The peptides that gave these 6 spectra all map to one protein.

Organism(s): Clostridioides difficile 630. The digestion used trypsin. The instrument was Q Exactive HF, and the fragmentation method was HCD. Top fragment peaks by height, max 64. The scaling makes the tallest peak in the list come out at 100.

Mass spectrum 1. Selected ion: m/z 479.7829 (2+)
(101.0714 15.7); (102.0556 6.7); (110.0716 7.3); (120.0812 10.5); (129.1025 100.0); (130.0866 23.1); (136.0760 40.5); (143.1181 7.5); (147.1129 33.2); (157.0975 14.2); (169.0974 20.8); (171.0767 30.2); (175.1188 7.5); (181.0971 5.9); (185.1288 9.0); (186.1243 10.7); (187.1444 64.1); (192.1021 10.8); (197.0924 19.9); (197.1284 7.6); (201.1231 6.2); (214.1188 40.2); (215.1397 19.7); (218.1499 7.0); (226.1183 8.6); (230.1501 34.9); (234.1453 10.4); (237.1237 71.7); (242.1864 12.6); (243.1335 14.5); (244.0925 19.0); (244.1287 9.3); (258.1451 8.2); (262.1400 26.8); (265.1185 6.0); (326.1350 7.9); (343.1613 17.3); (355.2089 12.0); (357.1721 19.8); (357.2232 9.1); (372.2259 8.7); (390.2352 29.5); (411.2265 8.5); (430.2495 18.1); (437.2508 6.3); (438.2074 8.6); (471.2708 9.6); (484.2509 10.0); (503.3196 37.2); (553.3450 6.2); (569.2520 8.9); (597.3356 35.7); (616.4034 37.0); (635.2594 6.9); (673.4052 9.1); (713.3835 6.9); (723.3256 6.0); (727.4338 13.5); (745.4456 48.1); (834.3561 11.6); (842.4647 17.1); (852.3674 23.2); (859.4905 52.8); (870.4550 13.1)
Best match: VNELLKDK, probability 99%
Annotation:
129.1025: y1-18
859.4905: y7
745.4456: y6
214.1188: b2
503.3196: y4
616.4034: y5
147.1129: y1
390.2352: y3
262.1400: y2
130.0866: y1-17
197.0924: b2-17
430.2495: y7(2+)
343.1613: b3
842.4647: y7-17
727.4338: y6-18
186.1243: a2
471.2708: p-17(2+)
244.1287: y2-18
372.2259: y3-18
326.1350: b3-17
102.0556: imm E

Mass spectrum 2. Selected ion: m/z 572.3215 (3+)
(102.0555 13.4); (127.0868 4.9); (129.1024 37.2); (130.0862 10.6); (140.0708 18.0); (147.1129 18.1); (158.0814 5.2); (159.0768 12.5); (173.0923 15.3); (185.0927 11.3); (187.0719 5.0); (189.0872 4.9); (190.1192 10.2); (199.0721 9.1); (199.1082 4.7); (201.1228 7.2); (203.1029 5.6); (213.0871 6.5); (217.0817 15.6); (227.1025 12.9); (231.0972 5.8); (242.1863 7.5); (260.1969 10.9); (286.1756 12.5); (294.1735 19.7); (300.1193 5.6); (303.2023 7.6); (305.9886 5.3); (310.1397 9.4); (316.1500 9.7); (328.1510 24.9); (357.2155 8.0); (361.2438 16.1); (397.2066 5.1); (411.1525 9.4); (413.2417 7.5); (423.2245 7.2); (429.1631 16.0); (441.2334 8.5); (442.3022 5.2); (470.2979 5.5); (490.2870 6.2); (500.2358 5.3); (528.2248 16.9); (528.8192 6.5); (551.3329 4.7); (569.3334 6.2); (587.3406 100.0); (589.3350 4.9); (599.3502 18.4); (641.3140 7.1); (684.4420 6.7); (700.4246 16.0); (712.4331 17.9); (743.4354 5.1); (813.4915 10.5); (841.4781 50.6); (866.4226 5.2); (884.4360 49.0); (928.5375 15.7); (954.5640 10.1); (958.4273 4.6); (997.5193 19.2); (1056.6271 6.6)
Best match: ETSEVLKDILPETIK, probability 99%
Annotation:
587.3406: y5
884.4360: b8-18
129.1024: y1-18
328.1510: int(PET)
294.1735: y5(2+)
997.5193: b9-18
147.1129: y1
528.2248: b5-18
361.2438: y3
429.1631: b4-18
700.4246: y6
928.5375: y8
217.0817: int(SE)
102.0555: a1
227.1025: int(PE)
260.1969: y2
130.0862: y1-17
316.1500: int(SEV)
310.1397: int(PET-18)
199.0721: int(SE-18)
441.2334: int(LPET)
357.2155: int(LKD)
242.1863: y2-18
641.3140: b6-18
1056.6271: y9
213.0871: b2-18
528.8192: y9(2+)
490.2870: y4
569.3334: y5-18
231.0972: b2
300.1193: b3-18
203.1029: a2
470.2979: int(EVLK)
189.0872: int(TS)
199.1082: int(PE-28)

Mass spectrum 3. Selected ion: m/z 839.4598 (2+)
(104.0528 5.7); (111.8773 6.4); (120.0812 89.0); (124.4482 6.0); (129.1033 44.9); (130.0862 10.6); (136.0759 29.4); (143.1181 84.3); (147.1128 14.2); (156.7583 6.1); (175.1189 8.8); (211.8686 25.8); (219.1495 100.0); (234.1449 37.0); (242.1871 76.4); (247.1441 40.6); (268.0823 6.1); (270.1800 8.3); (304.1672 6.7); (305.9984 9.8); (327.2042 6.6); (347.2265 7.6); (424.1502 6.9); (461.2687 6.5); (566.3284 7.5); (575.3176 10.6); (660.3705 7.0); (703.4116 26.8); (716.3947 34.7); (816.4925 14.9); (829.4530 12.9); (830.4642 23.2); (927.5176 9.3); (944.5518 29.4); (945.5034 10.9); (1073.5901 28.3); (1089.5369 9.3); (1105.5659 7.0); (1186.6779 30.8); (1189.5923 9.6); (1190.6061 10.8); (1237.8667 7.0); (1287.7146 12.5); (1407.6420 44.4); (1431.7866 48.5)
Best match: FVGSTLEQLKNNLSK, probability 99%
Annotation:
219.1495: a2
120.0812: imm F
242.1871: int(LK)
1431.7866: y13
129.1033: y1-18
247.1441: b2
234.1449: y2
716.3947: y13(2+)
1186.6779: y10
944.5518: y8
1073.5901: y9
703.4116: y6
830.4642: p-18(2+)
816.4925: y7
147.1128: y1
1287.7146: y11
130.0862: y1-17
575.3176: y5
927.5176: y8-17
347.2265: y3
304.1672: b3
461.2687: y4

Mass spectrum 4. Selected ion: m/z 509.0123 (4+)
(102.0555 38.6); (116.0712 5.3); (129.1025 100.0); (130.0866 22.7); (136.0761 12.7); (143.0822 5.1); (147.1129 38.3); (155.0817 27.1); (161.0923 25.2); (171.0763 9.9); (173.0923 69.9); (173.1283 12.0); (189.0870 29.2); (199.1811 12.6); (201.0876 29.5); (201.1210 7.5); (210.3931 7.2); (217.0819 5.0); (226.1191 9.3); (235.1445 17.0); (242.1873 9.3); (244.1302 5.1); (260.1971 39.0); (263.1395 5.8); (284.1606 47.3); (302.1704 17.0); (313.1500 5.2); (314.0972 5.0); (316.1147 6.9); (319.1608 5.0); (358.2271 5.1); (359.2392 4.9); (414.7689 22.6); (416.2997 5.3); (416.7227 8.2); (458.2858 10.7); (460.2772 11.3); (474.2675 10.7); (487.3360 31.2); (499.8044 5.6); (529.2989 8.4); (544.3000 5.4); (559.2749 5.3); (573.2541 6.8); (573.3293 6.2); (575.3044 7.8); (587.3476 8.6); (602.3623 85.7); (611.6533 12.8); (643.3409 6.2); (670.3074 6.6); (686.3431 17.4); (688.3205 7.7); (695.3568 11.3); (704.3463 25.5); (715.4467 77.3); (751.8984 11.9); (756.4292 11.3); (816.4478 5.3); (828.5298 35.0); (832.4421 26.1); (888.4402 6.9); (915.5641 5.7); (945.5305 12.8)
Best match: AESDKIDESLLKEDAEIK, probability 99%
Annotation:
129.1025: y1-18
173.0923: a2
260.1971: y2
102.0555: imm E
147.1129: y1
201.0876: b2
832.4421: y7
704.3463: y6
130.0866: y1-17
686.3431: y6-18
611.6533: y16(3+)
945.5305: y8
751.8984: y13(2+)
695.3568: y12(2+)
460.2772: y4
242.1873: y2-18
416.7227: y7(2+)
575.3044: y5
316.1147: int(EDA)
573.3293: y10(2+)
544.3000: y14(3+)
Probable second peptide in the scan: TSLLDAIRK (2+, m/z 508.81): b2 189.0870, b3 302.1704, y3 416.2997, y4 487.3360, y5 602.3623, y6 715.4467, y7 828.5298, y8 915.5641

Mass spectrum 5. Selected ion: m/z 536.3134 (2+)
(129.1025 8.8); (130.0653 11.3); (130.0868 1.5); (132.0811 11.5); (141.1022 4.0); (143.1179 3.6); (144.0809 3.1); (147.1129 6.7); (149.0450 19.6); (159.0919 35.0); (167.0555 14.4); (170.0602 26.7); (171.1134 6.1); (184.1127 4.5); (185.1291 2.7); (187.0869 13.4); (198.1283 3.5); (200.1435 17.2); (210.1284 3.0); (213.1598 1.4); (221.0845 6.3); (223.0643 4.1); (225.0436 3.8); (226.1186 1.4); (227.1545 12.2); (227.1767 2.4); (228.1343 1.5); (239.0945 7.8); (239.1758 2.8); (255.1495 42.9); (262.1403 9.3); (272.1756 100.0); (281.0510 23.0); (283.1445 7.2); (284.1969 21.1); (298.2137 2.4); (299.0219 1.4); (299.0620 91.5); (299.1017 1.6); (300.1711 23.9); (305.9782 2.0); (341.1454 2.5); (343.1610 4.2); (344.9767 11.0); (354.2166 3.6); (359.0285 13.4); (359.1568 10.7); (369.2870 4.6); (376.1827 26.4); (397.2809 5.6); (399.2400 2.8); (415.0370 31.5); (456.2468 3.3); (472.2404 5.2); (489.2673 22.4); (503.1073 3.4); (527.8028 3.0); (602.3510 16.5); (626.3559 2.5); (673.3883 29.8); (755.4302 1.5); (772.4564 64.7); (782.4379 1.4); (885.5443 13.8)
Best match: WIVALLNDK, probability 99%
Annotation:
272.1756: a2
772.4564: y7
159.0919: imm W
673.3883: y6
376.1827: y3
300.1711: b2
489.2673: y4
284.1969: int(IVA)
602.3510: y5
885.5443: y8
359.1568: y3-17
262.1403: y2
129.1025: y1-18
147.1129: y1
171.1134: int(VA)
397.2809: int(IVAL)
472.2404: y4-17
343.1610: int(LND)
143.1179: int(VA-28)
456.2468: int(LLND)
527.8028: p-17(2+)
399.2400: b3
185.1291: int(AL)
298.2137: int(ALL)
227.1767: int(LL)
130.0868: y1-17
228.1343: int(LN)
755.4302: y7-17
213.1598: int(IV)

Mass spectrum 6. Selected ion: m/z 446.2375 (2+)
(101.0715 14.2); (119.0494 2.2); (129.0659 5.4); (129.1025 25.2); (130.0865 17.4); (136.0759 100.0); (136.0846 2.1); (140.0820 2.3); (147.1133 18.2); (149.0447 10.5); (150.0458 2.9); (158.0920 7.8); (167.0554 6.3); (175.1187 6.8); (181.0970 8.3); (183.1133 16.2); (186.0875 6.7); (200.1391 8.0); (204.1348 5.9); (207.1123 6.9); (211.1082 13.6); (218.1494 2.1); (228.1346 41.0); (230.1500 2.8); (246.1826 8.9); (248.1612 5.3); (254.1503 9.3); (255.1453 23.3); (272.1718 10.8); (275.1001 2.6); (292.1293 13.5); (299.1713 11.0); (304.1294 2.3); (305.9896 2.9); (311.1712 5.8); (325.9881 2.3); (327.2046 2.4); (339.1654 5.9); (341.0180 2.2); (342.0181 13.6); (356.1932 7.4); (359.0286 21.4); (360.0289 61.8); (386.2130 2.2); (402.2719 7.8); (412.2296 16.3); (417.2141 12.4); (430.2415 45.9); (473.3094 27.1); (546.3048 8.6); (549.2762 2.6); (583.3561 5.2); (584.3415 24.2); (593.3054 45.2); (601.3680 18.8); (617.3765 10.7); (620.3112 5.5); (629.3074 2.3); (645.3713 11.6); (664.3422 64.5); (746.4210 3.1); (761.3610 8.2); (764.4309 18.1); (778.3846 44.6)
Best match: INAYGTPR, probability 99%
Annotation:
136.0759: imm Y
664.3422: y6
430.2415: y4
593.3054: y5
778.3846: y7
228.1346: b2
255.1453: y2-17
412.2296: y4-18
211.1082: b2-17
292.1293: int(AYG)
299.1713: b3
272.1718: y2
761.3610: y7-17
200.1391: a2
158.0920: y1-17
356.1932: y3-17
207.1123: y4-17(2+)
175.1187: y1
186.0875: int(NA)

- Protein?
  Glycine--tRNA ligase beta subunit (glyS, Q182B8).

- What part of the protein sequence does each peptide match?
  FVGSTLEQLKNNLSK (18-32), INAYGTPR (44-51), ETSEVLKDILPETIK (125-139), WIVALLNDK (162-170), AESDKIDESLLKEDAEIK (593-610), VNELLKDK (622-629).

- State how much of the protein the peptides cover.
  The peptides cover 73 of the 688 residues, i.e. 11%.